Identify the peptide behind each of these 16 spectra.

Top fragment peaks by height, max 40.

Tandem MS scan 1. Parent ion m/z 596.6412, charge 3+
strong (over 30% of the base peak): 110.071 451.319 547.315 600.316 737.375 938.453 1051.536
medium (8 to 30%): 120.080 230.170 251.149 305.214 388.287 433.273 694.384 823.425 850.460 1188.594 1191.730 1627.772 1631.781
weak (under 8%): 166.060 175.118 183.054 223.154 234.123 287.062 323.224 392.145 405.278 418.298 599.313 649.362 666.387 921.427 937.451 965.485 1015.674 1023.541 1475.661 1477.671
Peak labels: 110.07 immonium H; 120.08 immonium F; 223.15 int. LH-CO; 251.15 int. LH; 287.06 int. HC[+45.9877]; 305.21 cleaved tag; 392.15 int. FED; 405.28 a1; 433.27 b1; 451.32 y1; 547.32 b2; 600.32 y2; 666.39 a3; 694.38 b3; 737.38 y3; 823.43 b4; 850.46 y4; 921.43 b5-NH3; 938.45 b5; 965.49 y5; 1023.54 a6; 1051.54 b6; 1188.59 b7
Top candidate: [+304.2071]-QNFEDLHC[+45.9877]K[+304.2071]
Conf.: 0.90

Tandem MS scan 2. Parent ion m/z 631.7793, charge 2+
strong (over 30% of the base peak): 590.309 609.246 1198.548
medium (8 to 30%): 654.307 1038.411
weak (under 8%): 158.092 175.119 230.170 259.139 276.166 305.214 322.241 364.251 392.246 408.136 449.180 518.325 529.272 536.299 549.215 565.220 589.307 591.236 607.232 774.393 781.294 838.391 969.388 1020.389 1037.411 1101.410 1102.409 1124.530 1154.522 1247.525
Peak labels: 158.09 y1-NH3; 175.12 y1; 259.14 y2-NH3; 276.17 y2; 305.21 cleaved tag; 364.25 a1; 392.25 b1; 408.14 y3-NH3; 590.31 b3-CH4SO; 591.24 y5-H2O; 609.25 y5; 654.31 b3; 774.39 b5-CH4SO; 838.39 b5
Top candidate: [+304.2071]-SM[+15.9949]DPSC[+45.9877]TR
Conf.: 0.90

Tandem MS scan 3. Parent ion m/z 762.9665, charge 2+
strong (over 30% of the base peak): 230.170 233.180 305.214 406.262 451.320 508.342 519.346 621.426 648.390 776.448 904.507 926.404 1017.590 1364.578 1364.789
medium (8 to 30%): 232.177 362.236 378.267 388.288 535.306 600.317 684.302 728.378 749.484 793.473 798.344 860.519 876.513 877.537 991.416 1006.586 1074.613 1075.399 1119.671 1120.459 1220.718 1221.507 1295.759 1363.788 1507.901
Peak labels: 305.21 cleaved tag; 378.27 a1; 406.26 b1; 451.32 y1; 508.34 y2; 519.35 b2; 621.43 y3; 648.39 b3; 749.48 y4; 776.45 b4; 860.52 y5-NH3; 876.51 a5; 877.54 y5; 904.51 b5; 1006.59 y6; 1017.59 b6; 1074.61 b7; 1119.67 y7
Top candidate: [TMTpro]-TIEQQIGK[TMTpro]
Conf.: 0.99
Modifications: a TMTpro tag on the N-terminus and a TMTpro tag on K8; Bond coverage: 7 of 7

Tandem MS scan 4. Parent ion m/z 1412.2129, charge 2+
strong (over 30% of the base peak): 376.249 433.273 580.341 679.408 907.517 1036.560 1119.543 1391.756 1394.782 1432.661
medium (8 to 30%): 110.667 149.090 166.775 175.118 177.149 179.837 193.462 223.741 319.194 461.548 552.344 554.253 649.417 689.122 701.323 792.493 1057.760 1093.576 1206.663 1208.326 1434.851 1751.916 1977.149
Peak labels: 175.12 y1; 376.25 b1; 433.27 b2; 552.34 a3; 554.25 y4; 580.34 b3; 679.41 b4; 701.32 y5; 792.49 b5; 907.52 b6; 1036.56 b7; 1093.58 b8; 1119.54 y9; 1206.66 b9; 1391.76 b11; 1432.66 y12
Top candidate: [TMTpro]-AGFVLDEGLANPTDAFTVFYSER
Conf.: 0.99
Modifications: a TMTpro tag on the N-terminus; Bond coverage: 14 of 22

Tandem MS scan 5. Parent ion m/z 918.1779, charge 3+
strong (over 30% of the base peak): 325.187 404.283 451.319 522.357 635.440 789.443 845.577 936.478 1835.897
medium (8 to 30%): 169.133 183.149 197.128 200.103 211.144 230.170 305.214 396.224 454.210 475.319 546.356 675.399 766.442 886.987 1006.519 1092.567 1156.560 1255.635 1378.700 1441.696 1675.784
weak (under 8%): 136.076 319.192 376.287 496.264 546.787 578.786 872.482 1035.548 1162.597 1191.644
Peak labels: 136.08 immonium Y; 169.13 int. PV-CO; 183.15 int. PI-CO; 197.13 int. PV; 200.10 int. QA; 211.14 int. PI; 305.21 cleaved tag; 325.19 int. PVQ; 376.29 a1; 396.22 int. PVQA; 404.28 b1; 451.32 y1; 475.32 b2; 522.36 y2; 546.36 b3; 635.44 y3; 675.40 b4; 789.44 b5; 845.58 y5; 872.48 b6-CH4SO; 936.48 b6; 1035.55 b7-CH4SO; 1092.57 b8-CH4SO; 1156.56 b8; 1255.64 b9; 1441.70 b11
Top candidate: [TMTpro]-VAAENM[Oxidation]YGVGEPVQAAPIIAK[TMTpro]
Conf.: 0.99
Modifications: a TMTpro tag on the N-terminus, oxidation on M6 and a TMTpro tag on K21; Bond coverage: 13 of 20

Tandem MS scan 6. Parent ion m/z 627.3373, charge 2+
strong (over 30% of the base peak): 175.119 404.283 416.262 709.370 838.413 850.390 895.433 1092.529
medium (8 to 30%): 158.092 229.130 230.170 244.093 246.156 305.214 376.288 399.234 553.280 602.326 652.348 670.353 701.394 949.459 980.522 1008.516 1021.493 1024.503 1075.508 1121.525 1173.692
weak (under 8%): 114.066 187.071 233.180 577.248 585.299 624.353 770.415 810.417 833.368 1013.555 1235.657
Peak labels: 158.09 y1-NH3; 175.12 y1; 187.07 int. GE; 229.13 y2-NH3; 244.09 int. GEG; 246.16 y2; 305.21 cleaved tag; 376.29 a1; 399.23 y4-NH3; 404.28 b1; 416.26 y4; 553.28 b2; 585.30 y6-NH3; 602.33 y6; 624.35 a3; 652.35 b3; 701.39 y7; 709.37 b4; 810.42 a5; 833.37 y8-NH3; 838.41 b5; 850.39 y8; 895.43 b6; 980.52 a7; 1008.52 b7
Top candidate: [+304.2071]-VC[+45.9877]VGEGLAR
Conf.: 0.90

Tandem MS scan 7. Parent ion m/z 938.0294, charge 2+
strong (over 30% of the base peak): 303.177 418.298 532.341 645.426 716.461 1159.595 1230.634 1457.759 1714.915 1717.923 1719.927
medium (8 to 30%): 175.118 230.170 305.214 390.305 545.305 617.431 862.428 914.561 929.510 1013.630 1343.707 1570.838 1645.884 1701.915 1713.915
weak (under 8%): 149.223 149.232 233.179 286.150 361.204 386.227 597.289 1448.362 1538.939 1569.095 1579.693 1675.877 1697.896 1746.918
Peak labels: 175.12 y1; 286.15 y2-NH3; 303.18 y2; 305.21 cleaved tag; 390.31 a1; 418.30 b1; 532.34 b2; 545.31 y4; 617.43 a3; 645.43 b3; 716.46 b4; 862.43 y7; 914.56 b6; 929.51 precursor-NH3++; 1013.63 b7; 1159.60 y10; 1230.63 y11; 1343.71 y12; 1457.76 y13
Top candidate: [TMTpro]-LNLAPTVTSELEQR
Conf.: 0.99
Modifications: a TMTpro tag on the N-terminus; Bond coverage: 9 of 13

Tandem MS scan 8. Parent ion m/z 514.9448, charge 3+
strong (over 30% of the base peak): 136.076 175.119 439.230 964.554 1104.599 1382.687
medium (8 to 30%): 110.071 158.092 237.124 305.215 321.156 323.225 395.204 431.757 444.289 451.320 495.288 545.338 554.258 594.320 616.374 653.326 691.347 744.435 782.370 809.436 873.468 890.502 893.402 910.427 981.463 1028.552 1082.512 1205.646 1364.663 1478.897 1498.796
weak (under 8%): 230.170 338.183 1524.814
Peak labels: 136.08 immonium Y; 158.09 y1-NH3; 175.12 y1; 305.22 cleaved tag; 321.16 y2-NH3; 338.18 y2; 439.23 y3; 495.29 b6++; 545.34 b2-NH3; 554.26 y4; 594.32 b8-H2O++; 616.37 b3-NH3; 653.33 y5; 744.44 b4-NH3; 782.37 y6; 873.47 b5-NH3; 890.50 b5; 893.40 y7-NH3; 910.43 y7; 981.46 y8; 1082.51 y9; 1104.60 b7; 1205.65 b8
Top candidate: [TMTpro]-RTAQEVDTYR
Conf.: 0.99
Modifications: a TMTpro tag on the N-terminus; Bond coverage: 9 of 9

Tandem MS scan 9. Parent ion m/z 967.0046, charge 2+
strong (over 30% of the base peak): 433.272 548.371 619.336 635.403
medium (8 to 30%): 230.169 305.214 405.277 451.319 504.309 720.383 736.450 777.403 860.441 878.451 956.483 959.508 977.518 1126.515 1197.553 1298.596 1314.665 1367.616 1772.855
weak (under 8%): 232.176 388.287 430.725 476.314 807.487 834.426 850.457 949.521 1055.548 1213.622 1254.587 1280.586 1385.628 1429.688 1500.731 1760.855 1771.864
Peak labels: 305.21 cleaved tag; 405.28 a1; 433.27 b1; 451.32 y1; 476.31 a2; 504.31 b2; 548.37 y2; 619.34 b3; 635.40 y3; 720.38 b4; 736.45 y4; 777.40 b5; 807.49 y5; 850.46 a6; 860.44 b6-H2O; 878.45 b6; 949.52 a7; 956.48 y6; 959.51 b7-H2O; 977.52 b7; 1055.55 y7; 1126.52 b8; 1197.55 b9; 1213.62 y9; 1280.59 b10-H2O; 1298.60 b10; 1314.67 y10; 1367.62 b11-H2O; 1385.63 b11; 1429.69 y11; 1500.73 y12
Top candidate: [+304.2071]-QADTGTVC[+45.9877]ATSPK[+304.2071]
Conf.: 0.90

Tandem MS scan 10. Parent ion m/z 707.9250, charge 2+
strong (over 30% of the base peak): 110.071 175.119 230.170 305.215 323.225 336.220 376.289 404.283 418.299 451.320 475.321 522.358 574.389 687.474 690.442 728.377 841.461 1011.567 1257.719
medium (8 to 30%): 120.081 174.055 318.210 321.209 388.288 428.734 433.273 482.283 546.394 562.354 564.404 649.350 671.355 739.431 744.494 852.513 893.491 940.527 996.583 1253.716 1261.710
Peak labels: 305.22 cleaved tag; 376.29 a1; 404.28 b1; 451.32 y1; 475.32 b2; 522.36 y2; 546.39 a3; 574.39 b3; 671.36 y3; 687.47 b4; 728.38 y4; 744.49 b5; 841.46 y5; 893.49 b6; 940.53 y6; 1011.57 y7
Top candidate: [+304.2071]-VAVLGC[+45.9877]AK[+304.2071]
Conf.: 0.90

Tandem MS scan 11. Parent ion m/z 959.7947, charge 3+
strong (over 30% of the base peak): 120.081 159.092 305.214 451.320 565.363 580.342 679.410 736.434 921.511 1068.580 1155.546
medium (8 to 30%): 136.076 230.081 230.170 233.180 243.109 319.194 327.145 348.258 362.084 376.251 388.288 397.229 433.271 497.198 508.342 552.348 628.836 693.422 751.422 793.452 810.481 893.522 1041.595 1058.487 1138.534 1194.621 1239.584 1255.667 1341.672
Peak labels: 120.08 immonium F; 136.08 immonium Y; 159.09 immonium W; 243.11 int. QN; 305.21 cleaved tag; 348.26 a1; 362.08 int. PC[+45.9877]D; 376.25 b1; 433.27 b2; 451.32 y1; 552.35 a3; 565.36 y2; 580.34 b3; 679.41 b4; 693.42 y3; 736.43 b5; 793.45 b6; 893.52 a7; 921.51 b7; 1058.49 y6; 1068.58 b8; 1155.55 y7
Top candidate: [+304.2071]-AGFVGGQFWSAYM[+15.9949]PC[+45.9877]DTQNK[+304.2071]
Conf.: 0.90

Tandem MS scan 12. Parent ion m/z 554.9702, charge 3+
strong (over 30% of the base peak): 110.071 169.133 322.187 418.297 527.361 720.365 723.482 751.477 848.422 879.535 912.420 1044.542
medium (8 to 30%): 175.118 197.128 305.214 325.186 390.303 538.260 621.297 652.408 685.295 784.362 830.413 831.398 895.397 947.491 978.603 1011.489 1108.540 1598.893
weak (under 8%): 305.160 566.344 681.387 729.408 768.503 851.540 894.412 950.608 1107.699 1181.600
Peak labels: 110.07 immonium H; 169.13 int. PV-CO; 175.12 y1; 197.13 int. PV; 305.16 y2-NH3; 305.21 cleaved tag; 322.19 y2; 325.19 int. PVQ; 390.30 a1; 418.30 b1; 527.36 a2; 538.26 y4; 621.30 y5-CH4SO; 652.41 b3; 685.30 y5; 720.37 y6-CH4SO; 723.48 a4; 751.48 b4; 784.36 y6; 848.42 y7-CH4SO; 851.54 a5; 879.54 b5; 894.41 y7-H2O; 895.40 y7-NH3; 912.42 y7; 947.49 y8-CH4SO; 950.61 a6; 978.60 b6; 1011.49 y8; 1044.54 y9-CH4SO; 1108.54 y9; 1181.60 y10-CH4SO
Top candidate: [TMTpro]-IHPVQVM[Oxidation]SEFR
Conf.: 0.99
Modifications: a TMTpro tag on the N-terminus and oxidation on M7; Bond coverage: 9 of 10

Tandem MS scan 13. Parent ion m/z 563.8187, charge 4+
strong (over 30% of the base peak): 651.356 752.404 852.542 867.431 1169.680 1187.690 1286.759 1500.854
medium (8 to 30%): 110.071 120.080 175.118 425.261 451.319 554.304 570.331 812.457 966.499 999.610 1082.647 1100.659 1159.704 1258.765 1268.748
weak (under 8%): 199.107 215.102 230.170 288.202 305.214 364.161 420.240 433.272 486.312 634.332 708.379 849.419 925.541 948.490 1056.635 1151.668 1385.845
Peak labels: 110.07 immonium H; 120.08 immonium F; 175.12 y1; 199.11 int. TP; 215.10 int. VD; 288.20 y2; 305.21 cleaved tag; 364.16 int. PEH; 420.24 b1; 425.26 y3; 554.30 y4; 634.33 y5-NH3; 651.36 y5; 752.40 y6; 849.42 y7-H2O; 852.54 b2; 867.43 y7; 948.49 y8-H2O; 966.50 y8; 999.61 b3; 1082.65 b4-H2O; 1100.66 b4; 1169.68 b5-H2O; 1187.69 b5; 1258.77 a6; 1268.75 b6-H2O; 1286.76 b6; 1500.85 b8
Top candidate: [TMTpro]-DK[TMTpro]FTSVVDTPEHLR
Conf.: 0.99
Modifications: a TMTpro tag on the N-terminus and a TMTpro tag on K2; Bond coverage: 13 of 13

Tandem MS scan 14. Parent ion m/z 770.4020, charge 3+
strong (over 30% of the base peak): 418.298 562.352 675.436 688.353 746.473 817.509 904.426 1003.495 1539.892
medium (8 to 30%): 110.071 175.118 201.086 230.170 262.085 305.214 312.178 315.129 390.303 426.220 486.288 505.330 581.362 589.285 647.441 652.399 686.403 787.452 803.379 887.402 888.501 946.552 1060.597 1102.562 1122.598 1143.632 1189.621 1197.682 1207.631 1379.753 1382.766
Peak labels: 110.07 immonium H; 175.12 y1; 201.09 int. AE; 262.09 int. NM[Oxidation]; 305.21 cleaved tag; 312.18 y2; 315.13 int. AEN; 390.30 a1; 418.30 b1; 426.22 y3; 505.33 b2; 562.35 b3; 589.29 y4; 647.44 a4; 675.44 b4; 688.35 y5; 746.47 b5; 803.38 y6; 817.51 b6; 887.40 y7-NH3; 904.43 y7; 946.55 b7; 1003.50 y8; 1060.60 b8; 1102.56 y9; 1143.63 b9-CH4SO; 1189.62 b9-H2O; 1207.63 b9
Top candidate: [TMTpro]-LSGIAAENM[Oxidation]VVTDVYNHR
Conf.: 0.99
Modifications: a TMTpro tag on the N-terminus and oxidation on M9; Bond coverage: 17 of 17

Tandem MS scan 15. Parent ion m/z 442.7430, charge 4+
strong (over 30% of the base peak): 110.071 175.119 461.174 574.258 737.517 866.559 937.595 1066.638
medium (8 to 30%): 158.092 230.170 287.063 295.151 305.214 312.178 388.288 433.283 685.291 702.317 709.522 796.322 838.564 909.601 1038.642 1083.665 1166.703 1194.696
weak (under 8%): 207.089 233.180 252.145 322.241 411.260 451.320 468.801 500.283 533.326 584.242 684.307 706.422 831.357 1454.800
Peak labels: 110.07 immonium H; 158.09 y1-NH3; 175.12 y1; 287.06 int. C[+45.9877]H; 295.15 y2-NH3; 305.21 cleaved tag; 312.18 y2; 461.17 y3; 574.26 y4; 685.29 y5-NH3; 702.32 y5; 709.52 a1; 737.52 b1; 831.36 y6; 838.56 a2; 866.56 b2; 909.60 a3; 937.60 b3; 1038.64 a4; 1066.64 b4; 1166.70 a5; 1194.70 b5
Top candidate: [+304.2071]-K[+304.2071]EAEQLC[+45.9877]HR
Conf.: 0.90

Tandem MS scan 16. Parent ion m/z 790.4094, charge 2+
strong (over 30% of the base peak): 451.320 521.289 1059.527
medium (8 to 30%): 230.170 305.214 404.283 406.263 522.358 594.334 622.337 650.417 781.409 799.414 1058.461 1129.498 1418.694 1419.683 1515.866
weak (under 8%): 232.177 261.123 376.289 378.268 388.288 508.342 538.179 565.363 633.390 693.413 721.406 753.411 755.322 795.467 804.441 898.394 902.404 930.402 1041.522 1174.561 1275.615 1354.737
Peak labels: 261.12 int. PY; 305.21 cleaved tag; 378.27 a1; 406.26 b1; 451.32 y1; 521.29 b2; 522.36 y2; 538.18 int. PYC[+45.9877]Q; 633.39 y3-NH3; 650.42 y3; 753.41 a4; 781.41 b4; 799.41 y4; 902.40 a5; 930.40 b5; 1058.46 b6; 1059.53 y6; 1129.50 b7; 1174.56 y7
Top candidate: [+304.2071]-TDPYC[+45.9877]QAK[+304.2071]
Conf.: 0.90

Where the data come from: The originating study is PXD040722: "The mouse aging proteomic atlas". Sample from Mus musculus. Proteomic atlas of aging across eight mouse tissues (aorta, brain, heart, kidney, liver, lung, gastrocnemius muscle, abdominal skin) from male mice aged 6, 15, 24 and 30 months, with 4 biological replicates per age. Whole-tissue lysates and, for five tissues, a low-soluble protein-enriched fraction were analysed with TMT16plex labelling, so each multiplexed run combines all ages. Digestion was done with trypsin. Instrument: Orbitrap Fusion Lumos.